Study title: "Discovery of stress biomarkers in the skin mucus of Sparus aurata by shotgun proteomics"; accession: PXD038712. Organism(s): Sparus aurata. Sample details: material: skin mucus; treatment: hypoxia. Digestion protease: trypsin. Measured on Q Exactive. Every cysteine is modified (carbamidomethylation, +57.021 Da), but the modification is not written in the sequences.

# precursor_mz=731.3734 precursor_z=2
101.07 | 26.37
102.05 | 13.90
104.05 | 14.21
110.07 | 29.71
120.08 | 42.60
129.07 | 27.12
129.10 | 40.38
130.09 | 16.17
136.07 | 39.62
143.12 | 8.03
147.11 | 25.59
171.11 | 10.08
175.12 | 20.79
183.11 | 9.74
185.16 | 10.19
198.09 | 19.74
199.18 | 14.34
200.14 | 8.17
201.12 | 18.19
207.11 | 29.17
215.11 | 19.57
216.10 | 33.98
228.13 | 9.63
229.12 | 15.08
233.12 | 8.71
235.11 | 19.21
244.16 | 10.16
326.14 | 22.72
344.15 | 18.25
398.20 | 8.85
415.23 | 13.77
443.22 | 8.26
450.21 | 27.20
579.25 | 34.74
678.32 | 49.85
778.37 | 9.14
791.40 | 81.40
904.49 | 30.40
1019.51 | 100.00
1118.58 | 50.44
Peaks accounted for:
- 175.12: y1
- 450.21: y4
- 579.25: y5
- 678.32: y6
- 791.40: y7
- 904.49: y8
- 1019.51: y9
- 1118.58: y10
- 129.07: b2
- 216.10: b3
- 344.15: b4
- 443.22: b5
- 215.11: y2-NH3
- 198.09: b3-H2O
- 326.14: b4-H2O
- 101.07: a2
- 415.23: a5
- 200.14: int QV-CO
- 201.12: int DI-CO
- 228.13: int QV
- 229.12: int DI
- 102.05: imm. E
- 104.05: imm. M
Leading candidate: AGSQVDILVESMGR
Confidence in the match: near certain
Modified residues: none | Calculated mass: 1460.7293 Da | Precursor error: +2.0 ppm | Share of listed intensity explained: 67% | Bond coverage: 10 of 13 | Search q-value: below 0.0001 | Protein: Beta-galactosidase (GLB1, A0A671UKD2) | Location: 471-484 | Stretches of unproven order: A1-G2, S11-G13